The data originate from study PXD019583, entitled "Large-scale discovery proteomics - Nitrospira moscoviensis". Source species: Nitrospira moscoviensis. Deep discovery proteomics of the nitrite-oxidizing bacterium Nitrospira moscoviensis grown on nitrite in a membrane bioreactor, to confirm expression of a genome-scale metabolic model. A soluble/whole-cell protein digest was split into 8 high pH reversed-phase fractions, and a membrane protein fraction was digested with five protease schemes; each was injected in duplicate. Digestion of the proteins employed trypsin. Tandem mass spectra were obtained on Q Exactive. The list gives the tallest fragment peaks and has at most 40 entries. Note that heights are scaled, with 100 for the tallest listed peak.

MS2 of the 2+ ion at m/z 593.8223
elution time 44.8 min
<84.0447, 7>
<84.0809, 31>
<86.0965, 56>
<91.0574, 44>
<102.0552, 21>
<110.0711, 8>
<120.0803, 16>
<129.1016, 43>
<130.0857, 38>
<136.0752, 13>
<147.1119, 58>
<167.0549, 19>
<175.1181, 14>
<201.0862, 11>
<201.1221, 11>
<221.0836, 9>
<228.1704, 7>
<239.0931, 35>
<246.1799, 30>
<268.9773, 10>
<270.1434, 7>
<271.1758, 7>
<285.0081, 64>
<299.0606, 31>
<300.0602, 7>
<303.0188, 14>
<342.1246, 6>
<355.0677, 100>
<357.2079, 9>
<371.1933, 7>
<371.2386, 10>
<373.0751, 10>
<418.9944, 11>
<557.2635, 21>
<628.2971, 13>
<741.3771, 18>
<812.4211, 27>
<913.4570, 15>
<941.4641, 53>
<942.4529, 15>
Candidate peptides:
#1 GRLDDALAEVK - 0.99
Monoisotopic mass: 1185.6354 Da; Matched intensity: 47%; Bond coverage: 6 of 10; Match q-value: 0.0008; Source protein: Uncharacterized protein (NITMOv2_3620, A0A0K2GHC3); Protein positions: 58-68; Measured neutral mass: 1185.630 Da
Annotation: {"y1": 147.11, "y2": 246.18, "b5": 557.26, "b6": 628.30, "b7": 741.38, "b7++": 371.19, "b8": 812.42, "b9": 941.46, "y1-H2O": 129.10, "y1-NH3": 130.09, "y2-H2O": 228.17, "y3-H2O": 357.21, "imm E-H2O": 84.04, "imm K-NH3": 84.08, "imm L/I": 86.10, "imm E": 102.06}